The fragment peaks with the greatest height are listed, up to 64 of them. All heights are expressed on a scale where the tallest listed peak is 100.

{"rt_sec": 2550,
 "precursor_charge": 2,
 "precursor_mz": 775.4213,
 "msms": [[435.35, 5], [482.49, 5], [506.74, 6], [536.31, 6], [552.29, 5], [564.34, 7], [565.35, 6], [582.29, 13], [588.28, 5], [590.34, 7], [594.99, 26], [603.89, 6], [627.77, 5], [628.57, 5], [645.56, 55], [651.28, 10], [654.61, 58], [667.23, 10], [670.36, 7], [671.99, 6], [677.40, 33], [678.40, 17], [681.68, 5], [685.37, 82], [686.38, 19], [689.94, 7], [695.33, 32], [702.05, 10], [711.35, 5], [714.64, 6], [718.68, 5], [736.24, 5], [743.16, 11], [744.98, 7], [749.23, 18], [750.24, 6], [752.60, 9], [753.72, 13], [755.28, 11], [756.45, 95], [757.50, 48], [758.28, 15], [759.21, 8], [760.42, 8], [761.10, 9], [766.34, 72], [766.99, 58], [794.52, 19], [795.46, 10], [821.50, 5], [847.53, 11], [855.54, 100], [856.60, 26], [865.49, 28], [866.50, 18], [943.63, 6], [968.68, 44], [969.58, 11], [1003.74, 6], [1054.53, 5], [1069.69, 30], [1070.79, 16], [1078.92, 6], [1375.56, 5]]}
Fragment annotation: 564.34 is b5-H2O; 582.29 is b5; 588.28 is y5; 594.99 is y11-H2O(2+); 603.89 is y11(2+); 645.56 is y12-H2O(2+); 654.61 is y12(2+); 677.40 is b6-H2O; 678.40 is b6-H2O M+1; 685.37 is y6; 686.38 is y6 M+1; 695.33 is b6; 756.45 is y7; 757.50 is y7 M+1; 766.34 is precursor-H2O(2+); 794.52 is b7; 795.46 is b7 M+1; 847.53 is b8-H2O; 855.54 is y8; 856.60 is y8 M+1; 865.49 is b8; 866.50 is b8 M+1; 968.68 is y9; 969.58 is y9 M+1; 1069.69 is y10; 1070.79 is y10 M+1
Best match: IETHTIVAPGELNR [99%]
Modified residues: none
Monoisotopic mass: 1548.8260 Da
Mass error: +1.3 ppm
Share of listed intensity explained: 73%
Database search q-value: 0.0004
Protein's organism: Clostridioides difficile
Measured neutral mass: 1548.828 Da
Residues whose order the peaks leave open: I1-E2, G10-R14

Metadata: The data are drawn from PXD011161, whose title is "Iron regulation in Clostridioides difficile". The material is from Clostridioides difficile 050-P50-2011. Sample conditions: material: cells (cytoplasmic proteome); genotype: wild type; treatment: high iron; dose: 15 µM iron; time: exponential growth phase; medium: Clostridium difficile minimal medium (CDMM). Protease for the digest: trypsin. Data were collected with CID fragmentation on LTQ Orbitrap Elite. MS2 resolution: low (0.5 m/z tolerance).